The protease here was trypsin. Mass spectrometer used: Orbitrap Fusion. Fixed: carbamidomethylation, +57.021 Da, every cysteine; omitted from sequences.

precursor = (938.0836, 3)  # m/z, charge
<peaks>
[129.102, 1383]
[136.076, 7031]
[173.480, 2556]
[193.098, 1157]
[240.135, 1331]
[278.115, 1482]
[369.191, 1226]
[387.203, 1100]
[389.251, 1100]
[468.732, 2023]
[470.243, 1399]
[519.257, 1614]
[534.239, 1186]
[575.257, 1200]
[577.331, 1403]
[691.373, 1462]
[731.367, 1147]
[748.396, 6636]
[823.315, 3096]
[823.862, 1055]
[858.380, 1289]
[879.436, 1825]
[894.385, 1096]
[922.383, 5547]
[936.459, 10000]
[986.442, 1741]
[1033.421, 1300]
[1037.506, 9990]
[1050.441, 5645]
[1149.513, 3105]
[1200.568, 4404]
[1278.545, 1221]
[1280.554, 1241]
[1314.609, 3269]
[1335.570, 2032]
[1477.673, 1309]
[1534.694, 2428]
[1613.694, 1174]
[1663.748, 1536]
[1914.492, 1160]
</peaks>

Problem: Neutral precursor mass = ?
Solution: That works out to 2811.229 Da: (m/z − 1.00728) × 3.

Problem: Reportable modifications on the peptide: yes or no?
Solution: Yes, cyclisation to pyroglutamate on the N-terminus and oxidation on M4.

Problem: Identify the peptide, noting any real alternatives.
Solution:
1. [-17.0265]-QKFM[+15.9949]CEVQVEGYNYTGMGNSTNKK - 99%

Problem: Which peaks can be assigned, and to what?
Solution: 129.102 -> y1-H2O | 136.076 -> imm(Y) | 240.135 -> b2 | 278.115 -> int. YN | 369.191 -> b3-H2O | 387.203 -> b3 | 389.251 -> y3 | 468.732 -> y9 2+ | 470.243 -> b4-CH4SO | 519.257 -> y10 2+ | 534.239 -> b4 | 575.257 -> b9 2+ | 577.331 -> y5 | 691.373 -> y6 | 731.367 -> y7-NH3 | 748.396 -> y7 | 823.315 -> b6 | 823.862 -> y15-NH3 2+ | 858.380 -> y22 3+ | 879.436 -> y8 | 894.385 -> a7 | 922.383 -> b7 | 936.459 -> y9 | 986.442 -> b8-CH4SO | 1033.421 -> b8-NH3 | 1037.506 -> y10 | 1050.441 -> b8 | 1149.513 -> b9 | 1200.568 -> y11 | 1278.545 -> b10 | 1314.609 -> y12 | 1335.570 -> b11 | 1477.673 -> y13 | 1534.694 -> y14 | 1663.748 -> y15